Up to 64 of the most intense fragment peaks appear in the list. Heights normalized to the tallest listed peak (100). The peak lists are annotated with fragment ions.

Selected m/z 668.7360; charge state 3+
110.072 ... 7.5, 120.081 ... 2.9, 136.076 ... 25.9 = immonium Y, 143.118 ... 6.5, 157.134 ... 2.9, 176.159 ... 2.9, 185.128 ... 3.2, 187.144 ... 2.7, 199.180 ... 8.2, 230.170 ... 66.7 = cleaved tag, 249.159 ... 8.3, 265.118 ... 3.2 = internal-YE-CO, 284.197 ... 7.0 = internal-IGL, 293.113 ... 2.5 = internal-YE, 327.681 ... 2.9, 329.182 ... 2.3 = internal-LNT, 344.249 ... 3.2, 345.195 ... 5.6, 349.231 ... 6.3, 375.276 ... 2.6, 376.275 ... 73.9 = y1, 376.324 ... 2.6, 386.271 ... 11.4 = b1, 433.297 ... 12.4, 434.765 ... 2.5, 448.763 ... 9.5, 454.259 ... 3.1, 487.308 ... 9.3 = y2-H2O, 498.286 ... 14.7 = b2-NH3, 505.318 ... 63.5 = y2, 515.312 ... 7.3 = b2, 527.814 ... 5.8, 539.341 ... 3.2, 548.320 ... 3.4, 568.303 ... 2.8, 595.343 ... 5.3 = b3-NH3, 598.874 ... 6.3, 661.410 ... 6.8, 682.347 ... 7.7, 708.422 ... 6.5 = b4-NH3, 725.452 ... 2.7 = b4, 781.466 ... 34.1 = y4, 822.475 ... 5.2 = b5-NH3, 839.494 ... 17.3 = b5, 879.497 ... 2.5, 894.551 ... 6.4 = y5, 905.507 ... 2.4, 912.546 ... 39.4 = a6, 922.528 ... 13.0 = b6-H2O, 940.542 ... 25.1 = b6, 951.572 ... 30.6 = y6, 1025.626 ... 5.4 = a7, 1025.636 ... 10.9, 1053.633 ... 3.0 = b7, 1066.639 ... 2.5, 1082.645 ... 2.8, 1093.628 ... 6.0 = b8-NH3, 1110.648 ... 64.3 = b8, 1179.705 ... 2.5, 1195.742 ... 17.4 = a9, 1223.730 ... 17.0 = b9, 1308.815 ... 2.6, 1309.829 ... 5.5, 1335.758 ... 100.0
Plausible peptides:
#1 (tmt)-REPLNTIGLIYEK(tmt) | 0.99
Mass error: +2.0 ppm | Explained intensity: 69% | Bond coverage: 10 of 12 | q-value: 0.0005 | From protein: Serine/threonine-protein kinase TBK1 (TBK1, Q9UHD2) | Position in protein: 384-396 | Cleavage: one end was not made by the enzyme

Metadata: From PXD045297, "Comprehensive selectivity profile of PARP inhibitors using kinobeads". The sample under study is from Homo sapiens. The sample: material: lysate mix of HEK293, K-562, HepG2 cells and placenta; method: kinobeads pull-down, TMT labelled. Proteins were subjected to digestion with trypsin.